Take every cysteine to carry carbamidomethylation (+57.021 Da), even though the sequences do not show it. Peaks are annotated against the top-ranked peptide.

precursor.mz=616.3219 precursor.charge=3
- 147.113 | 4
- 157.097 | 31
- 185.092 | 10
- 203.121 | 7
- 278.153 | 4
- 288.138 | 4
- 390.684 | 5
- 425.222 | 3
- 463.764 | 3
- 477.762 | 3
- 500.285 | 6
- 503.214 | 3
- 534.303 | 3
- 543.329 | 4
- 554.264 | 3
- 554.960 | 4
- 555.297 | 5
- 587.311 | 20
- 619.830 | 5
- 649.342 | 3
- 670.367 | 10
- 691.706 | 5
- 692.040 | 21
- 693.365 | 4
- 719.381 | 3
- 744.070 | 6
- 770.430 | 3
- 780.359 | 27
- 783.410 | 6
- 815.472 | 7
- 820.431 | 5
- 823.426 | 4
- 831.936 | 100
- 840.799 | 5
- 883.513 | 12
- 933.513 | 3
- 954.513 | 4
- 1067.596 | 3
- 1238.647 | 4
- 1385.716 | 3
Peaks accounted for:
147.113 y_1
278.153 y_2
425.222 y_3
554.264 y_4
780.359 y_6
390.684 y_6++
719.381 y_11++
783.410 y_12++
831.936 y_13++
554.960 y_13+++
587.311 y_14+++
185.092 b_2
954.513 b_8
477.762 b_8++
1067.596 b_9
534.303 b_9++
823.426 y_13-NH3++
157.097 a_2
503.214 int PEEF
770.430 int PQLRQF
555.297 y_13+++ iso1
Peptide: SPPQLRQFLPEEFMK (99%)
Chemical formula: C85H131N21O23S
Theoretical neutral mass: 1845.9447 Da
Error: -0.5 ppm
Matched intensity: 68%
Bonds covered: 10 of 14
Measured neutral mass: 1845.944 Da

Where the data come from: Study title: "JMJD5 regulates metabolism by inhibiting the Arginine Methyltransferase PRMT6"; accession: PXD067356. Species listed for the study: Homo sapiens and Mus musculus. The enzyme used for digestion was trypsin. The measurements used Orbitrap Fusion Lumos as the mass spectrometer and HCD for fragmentation.